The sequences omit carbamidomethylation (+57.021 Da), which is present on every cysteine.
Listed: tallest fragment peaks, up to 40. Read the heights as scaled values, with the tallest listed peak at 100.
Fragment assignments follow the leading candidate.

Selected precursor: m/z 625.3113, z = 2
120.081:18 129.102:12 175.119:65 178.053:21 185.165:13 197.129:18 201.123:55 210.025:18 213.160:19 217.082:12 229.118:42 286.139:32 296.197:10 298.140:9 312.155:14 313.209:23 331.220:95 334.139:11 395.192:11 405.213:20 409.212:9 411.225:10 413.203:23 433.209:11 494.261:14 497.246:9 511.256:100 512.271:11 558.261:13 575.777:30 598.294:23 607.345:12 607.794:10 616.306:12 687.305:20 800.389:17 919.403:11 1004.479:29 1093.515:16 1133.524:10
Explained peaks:
y1 +R 175.12
y2 +R 331.22
y6++ 409.21
y8++ +GF 511.26
y9++ +E 575.78
b2 +VE 229.12
b3 +G 286.14
b4 +F 433.21
b8 919.40
y2-H2O 313.21
y4-NH3 558.26
y5-NH3 687.31
y6-NH3 800.39
y8-NH3 1004.48
y9-NH3 1133.52
a2 201.12
a4 405.21
precursor-H2O++ 616.31
EGF internal 334.14
imm(F) 120.08
Proposed peptide: VEGFLEEDRR
Conf.: 99%
Elemental formula: C53H84N16O19
Intensity explained: 68%
Cleavages seen: 6 of 9
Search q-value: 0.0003
Measured neutral mass: 1248.608 Da
Stretches of unproven order: L5-D8

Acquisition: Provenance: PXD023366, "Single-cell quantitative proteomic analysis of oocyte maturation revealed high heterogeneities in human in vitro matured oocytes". Sampled organism(s): Homo sapiens. Experimental condition: material: oocyte (single cell); time: metaphase II; treatment: in vivo maturation. Cleavage enzyme: trypsin. Mass spectrometer: Q Exactive HF. Fragmentation method: HCD.